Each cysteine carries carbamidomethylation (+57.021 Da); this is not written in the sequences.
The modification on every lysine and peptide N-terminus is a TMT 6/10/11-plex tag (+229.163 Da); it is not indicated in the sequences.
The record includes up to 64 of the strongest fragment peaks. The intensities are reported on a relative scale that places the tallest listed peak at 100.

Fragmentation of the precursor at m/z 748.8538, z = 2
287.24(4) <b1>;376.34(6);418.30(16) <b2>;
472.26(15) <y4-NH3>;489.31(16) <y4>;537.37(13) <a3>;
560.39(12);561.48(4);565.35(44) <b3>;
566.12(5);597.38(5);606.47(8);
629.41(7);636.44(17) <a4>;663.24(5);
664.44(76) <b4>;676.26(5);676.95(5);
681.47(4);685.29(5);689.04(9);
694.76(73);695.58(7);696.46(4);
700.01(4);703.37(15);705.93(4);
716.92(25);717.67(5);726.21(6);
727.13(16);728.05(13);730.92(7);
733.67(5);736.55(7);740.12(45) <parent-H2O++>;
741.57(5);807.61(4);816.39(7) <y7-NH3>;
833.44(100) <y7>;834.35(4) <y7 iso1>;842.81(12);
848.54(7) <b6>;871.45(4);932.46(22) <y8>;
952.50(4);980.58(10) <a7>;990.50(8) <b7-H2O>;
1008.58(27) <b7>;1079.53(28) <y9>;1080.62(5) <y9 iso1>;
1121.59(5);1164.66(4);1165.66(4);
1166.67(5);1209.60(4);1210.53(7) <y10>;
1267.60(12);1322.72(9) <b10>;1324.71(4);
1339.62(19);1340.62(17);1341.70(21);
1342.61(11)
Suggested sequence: GMFVPSCPGCR
Assignment confidence: very high, 99%
Modifications: only the fixed ones
Chemical formula: C60[13C]4H102N17[15N]O17S3
Calculated mass: 1495.6937 Da
Error: -0.4 ppm
Share of listed intensity explained: 54%
Bond coverage: 7 of 10
From protein: Natural resistance-associated macrophage protein 2 (Slc11a2, P49282)
Protein positions: 239-249
Species: Mus musculus
Observed mass: 1495.693 Da

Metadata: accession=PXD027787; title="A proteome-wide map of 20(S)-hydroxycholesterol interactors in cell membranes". Sample species: Mus musculus. Recorded for this sample: strain: NIH3T3; material: cell lysate; extract: biotinylated 20(S)-hydroxycholesterol probe pulldown; method: TMT6plex labelling, real-time search. The protein sample was treated with trypsin for digestion. The fragmentation method was CID. Expect fragment mass errors of up to 0.5 m/z.